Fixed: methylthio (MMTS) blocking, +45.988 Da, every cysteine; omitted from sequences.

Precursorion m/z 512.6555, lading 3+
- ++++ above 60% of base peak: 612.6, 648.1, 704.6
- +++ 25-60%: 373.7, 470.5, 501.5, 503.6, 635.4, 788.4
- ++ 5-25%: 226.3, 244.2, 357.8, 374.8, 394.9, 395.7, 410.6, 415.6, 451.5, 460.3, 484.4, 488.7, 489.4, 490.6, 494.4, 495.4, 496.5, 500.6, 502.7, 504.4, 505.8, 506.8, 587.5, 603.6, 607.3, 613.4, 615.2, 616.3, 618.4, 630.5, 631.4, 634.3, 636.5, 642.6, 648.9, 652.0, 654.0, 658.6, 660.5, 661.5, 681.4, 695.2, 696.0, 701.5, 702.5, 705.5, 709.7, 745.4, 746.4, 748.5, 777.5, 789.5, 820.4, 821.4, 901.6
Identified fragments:
501.5  y4
630.5  y5
701.5  y6
788.4  y7
394.9  y7++
901.6  y8
451.5  y8++
612.6  y11++
648.1  y12++
704.6  y13++
635.4  b6
748.5  b7
484.4  y4-NH3
618.4  b6-NH3
702.5  y6 13C
789.5  y7 13C
Plausible peptides: {"KLAPPQISAEILKK": "99%"}
Modified residues: none | Calculated mass: 1534.9447 Da | Precursor error: +0.0 ppm | Cleavages seen: 8 of 13 | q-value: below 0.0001 | Measured neutral mass: 1534.945 Da

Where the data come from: Protein digestion was performed with trypsin. The experiment used LTQ Orbitrap Velos as its mass spectrometer. MS2 resolution: low (0.5 m/z tolerance).